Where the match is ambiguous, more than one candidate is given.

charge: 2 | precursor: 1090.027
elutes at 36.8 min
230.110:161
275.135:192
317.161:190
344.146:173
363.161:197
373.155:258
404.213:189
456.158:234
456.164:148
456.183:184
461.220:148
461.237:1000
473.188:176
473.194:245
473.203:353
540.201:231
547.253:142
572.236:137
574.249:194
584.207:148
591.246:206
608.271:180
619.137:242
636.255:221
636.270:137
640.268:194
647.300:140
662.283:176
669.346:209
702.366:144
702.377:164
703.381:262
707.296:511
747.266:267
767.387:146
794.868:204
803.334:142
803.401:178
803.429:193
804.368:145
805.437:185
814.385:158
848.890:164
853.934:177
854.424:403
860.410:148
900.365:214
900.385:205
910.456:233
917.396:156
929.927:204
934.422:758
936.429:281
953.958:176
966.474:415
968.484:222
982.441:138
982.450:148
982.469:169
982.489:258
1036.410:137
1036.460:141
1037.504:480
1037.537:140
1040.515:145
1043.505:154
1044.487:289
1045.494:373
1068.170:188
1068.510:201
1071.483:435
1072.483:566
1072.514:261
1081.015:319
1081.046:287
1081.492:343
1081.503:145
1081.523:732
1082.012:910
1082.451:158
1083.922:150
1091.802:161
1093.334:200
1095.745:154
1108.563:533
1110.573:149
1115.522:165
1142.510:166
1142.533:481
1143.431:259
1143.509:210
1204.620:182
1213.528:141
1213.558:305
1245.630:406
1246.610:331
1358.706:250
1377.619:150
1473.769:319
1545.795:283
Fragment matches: y(4) at 461.237 | b(8) at 934.422 | b(9) iso1 at 1072.483 | y(10) at 1108.563 | b(6) at 707.296 | b(10) at 1142.533 | b(9) at 1071.483 | y(8) at 966.474 | y(11) at 1245.630 | b(4) at 473.203 | precursor-H2O^2+ at 1081.015 | b(11) at 1213.558 | y(17)^2+ at 982.489 | y(12) at 1358.706 | b(14)-NH3^2+ at 794.868 | y(7) at 803.429 | y(3) at 404.213 | a(5) at 608.271 | y(15)^2+ at 853.934 | y(6) at 702.377 | b(8)-NH3 at 917.396 | b(4)-NH3 at 456.164 | precursor-NH3^2+ at 1081.503 | b(7)-H2O at 803.334 | y(9) at 1037.537 | b(5) at 636.270
Interpretation: TNQEYANLHAAYTQIGQEK - near certain, 99%
Elemental formula: C94H143N27O33
Monoisotopic mass: 2178.0342 Da
Matched intensity: 34%
Backbone bonds with an ion: 13 of 18
Protein match: Chromosome partition protein Smc (NEF87_004941, A0ABY6HYP9)
Position in protein: 89-107
Observed mass: 2178.039 Da
Order taken from the database: T1-N2, Q3-E4, Q14-I15, Q17-K19

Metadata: Origin (species): Candidatus Lokiarchaeum ossiferum. Experimental condition: material: formaldehyde-crosslinked cell lysate; treatment: anti-Lokiactin antibody pull-down; extract: immunoprecipitation, on-bead digest. Proteolytic enzyme: trypsin. Acquisition instrument: timsTOF HT.